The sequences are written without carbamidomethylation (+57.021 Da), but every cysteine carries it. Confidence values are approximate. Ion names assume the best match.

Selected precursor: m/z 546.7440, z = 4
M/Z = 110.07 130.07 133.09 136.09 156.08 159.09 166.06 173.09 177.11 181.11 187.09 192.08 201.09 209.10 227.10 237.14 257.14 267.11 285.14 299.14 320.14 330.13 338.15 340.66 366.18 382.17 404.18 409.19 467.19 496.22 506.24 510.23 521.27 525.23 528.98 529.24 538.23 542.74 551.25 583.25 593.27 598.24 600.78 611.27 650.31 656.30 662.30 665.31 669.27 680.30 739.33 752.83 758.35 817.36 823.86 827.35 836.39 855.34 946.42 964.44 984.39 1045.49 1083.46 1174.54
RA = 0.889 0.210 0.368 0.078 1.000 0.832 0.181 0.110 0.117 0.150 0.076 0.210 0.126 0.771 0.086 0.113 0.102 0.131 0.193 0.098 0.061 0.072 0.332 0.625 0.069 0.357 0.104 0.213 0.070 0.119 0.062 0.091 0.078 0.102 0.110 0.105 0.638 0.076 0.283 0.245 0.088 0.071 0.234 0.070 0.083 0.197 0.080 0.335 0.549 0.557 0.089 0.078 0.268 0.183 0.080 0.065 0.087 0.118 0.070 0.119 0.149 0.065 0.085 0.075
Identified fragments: 156.08 y(1) +H; 382.17 y(3) +PE; 496.22 y(4) +N; 583.25 y(5) +S; 680.30 y(6) +P; 340.66 y(6)++; 817.36 y(7) +H; 964.44 y(8) +F; 551.25 y(9)++ +H; 600.78 y(10)++ +V; 665.31 y(11)++ +E; 758.35 y(12)++ +W; 823.86 y(13)++ +M; 528.98 y(17)++++; 209.10 b(2) +AH; 338.15 b(3) +E; 409.19 b(4) +A; 538.23 b(5) +E; 669.27 b(6) +M; 855.34 b(7) +W; 984.39 b(8) +E; 1083.46 b(9) +V; 752.83 b(12)++ +HFH; 267.11 y(2)-H2O; 662.30 y(6)-H2O; 946.42 y(8)-H2O; 542.74 y(9)-NH3++; 656.30 y(11)-H2O++; 320.14 b(3)-H2O; 181.11 a(2); 510.23 a(5); 827.35 a(7); 173.09 internal EA-CO; 201.09 internal EA; 227.10 internal PE; 237.14 internal VH; 257.14 internal HF-CO; 285.14 internal HF; 299.14 internal PSN; 330.13 internal EAE; 366.18 internal EVH; 467.19 internal HEAE; 521.27 internal VHFH; 525.23 internal PSNPE; 110.07 immonium H; 159.09 immonium W; 529.24 y(17)++++ iso1
Matches: {"AHEAEMWEVHFHPSNPEH": "very strong"}
Modifications: none
Chemical formula: C97H130N28O29S
Theoretical neutral mass: 2182.9279 Da
Error: +8.7 ppm
From protein: Nucleoporin Nup43 (NUP43, Q8NFH3)
Location: 259-276

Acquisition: Sample source (organism): Homo sapiens. For these spectra the fragmentation method was HCD.